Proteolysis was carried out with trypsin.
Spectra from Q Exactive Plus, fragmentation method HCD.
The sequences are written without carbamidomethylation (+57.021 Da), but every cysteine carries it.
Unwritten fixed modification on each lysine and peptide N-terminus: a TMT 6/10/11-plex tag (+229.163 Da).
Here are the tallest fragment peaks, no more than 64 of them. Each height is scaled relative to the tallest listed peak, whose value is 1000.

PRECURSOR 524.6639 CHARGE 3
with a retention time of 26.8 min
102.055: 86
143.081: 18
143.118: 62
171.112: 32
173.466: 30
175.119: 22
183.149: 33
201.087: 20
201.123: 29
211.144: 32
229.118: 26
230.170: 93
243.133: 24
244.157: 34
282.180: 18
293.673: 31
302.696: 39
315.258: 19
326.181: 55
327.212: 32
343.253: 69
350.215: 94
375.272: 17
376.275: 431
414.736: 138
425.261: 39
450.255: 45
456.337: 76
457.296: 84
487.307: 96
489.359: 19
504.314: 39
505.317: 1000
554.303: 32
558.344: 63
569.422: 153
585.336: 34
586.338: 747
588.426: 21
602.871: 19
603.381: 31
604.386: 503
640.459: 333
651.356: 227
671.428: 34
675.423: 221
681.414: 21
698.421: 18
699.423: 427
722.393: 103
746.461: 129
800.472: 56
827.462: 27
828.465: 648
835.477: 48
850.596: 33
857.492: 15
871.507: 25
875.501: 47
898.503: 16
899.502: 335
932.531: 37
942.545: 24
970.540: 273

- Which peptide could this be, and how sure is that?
  LLLAPLAPEHIR (0.99)

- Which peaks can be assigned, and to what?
  y1: 175.12
y3: 425.26
y4: 554.30
y5: 651.36
y5++: 326.18
y6: 722.39
y7: 835.48
y8: 932.53
b1: 343.25
b2: 456.34
b3: 569.42
b4: 640.46
b6: 850.60
a1: 315.26
immonium E: 102.06
intact tag: 230.17
Probably co-isolated: INELEAAVEK (3+, m/z 525.31): y1 376.28, b2 457.30, y2 505.32, b3 586.34, y3 604.39, y4 675.42, b4 699.42, y5 746.46, b5 828.47, y6 875.50, b6 899.50, b7 970.54